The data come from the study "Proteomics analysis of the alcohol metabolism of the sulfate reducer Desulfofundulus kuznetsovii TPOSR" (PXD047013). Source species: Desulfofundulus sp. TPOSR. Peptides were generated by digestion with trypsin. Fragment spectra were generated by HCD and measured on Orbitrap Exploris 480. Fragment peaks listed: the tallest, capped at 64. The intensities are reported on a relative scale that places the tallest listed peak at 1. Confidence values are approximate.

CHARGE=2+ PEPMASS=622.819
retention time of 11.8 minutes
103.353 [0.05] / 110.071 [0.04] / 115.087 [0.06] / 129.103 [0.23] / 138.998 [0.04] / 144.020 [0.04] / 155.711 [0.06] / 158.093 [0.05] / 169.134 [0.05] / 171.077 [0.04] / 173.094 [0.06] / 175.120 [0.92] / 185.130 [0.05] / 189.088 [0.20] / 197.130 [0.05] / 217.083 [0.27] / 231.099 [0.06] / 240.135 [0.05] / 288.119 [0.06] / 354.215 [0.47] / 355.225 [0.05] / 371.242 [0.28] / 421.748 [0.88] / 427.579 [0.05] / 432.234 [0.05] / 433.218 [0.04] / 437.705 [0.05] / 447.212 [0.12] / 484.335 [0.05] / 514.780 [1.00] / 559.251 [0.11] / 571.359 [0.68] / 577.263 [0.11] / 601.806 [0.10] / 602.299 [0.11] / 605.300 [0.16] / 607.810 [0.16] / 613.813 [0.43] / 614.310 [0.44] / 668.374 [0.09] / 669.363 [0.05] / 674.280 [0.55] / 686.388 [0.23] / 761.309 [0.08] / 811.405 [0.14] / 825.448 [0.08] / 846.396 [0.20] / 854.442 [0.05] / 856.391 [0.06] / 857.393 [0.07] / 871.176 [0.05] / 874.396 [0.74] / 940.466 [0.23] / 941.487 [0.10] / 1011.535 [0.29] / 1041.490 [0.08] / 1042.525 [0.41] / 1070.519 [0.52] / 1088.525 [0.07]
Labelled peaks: {"175.120": "y1+ +R", "371.242": "y3+ +PV", "571.359": "y5+ +SL", "686.388": "y6+ +D", "421.748": "y7++ +R", "514.780": "y9++ +AD", "217.083": "b2+ +SE", "288.119": "b3+ +A", "559.251": "b5+ +DR", "674.280": "b6+ +D", "761.309": "b7+ +S", "874.396": "b8+ +L", "437.705": "b8++", "1070.519": "b10+ +PV", "158.093": "y1-NH3+", "354.215": "y3-NH3+", "668.374": "y6-H2O+", "669.363": "y6-NH3+", "1011.535": "y9-NH3+", "856.391": "b8-H2O+", "189.088": "a2+", "846.396": "a8+", "1042.525": "a10+", "613.813": "parent-H2O++", "614.310": "parent-NH3++", "169.134": "internal-PV-CO", "197.130": "internal-PV"}
Call: SEADRDSLPVR (almost certain)
Modified residues: none
Chemical formula: C50H85N17O20
Calculated mass: 1243.6157 Da
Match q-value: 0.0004
Precursor neutral mass: 1243.623 Da
Cleavage: one end was not made by the enzyme
Order not shown by the fragments: S1-E2, P9-V10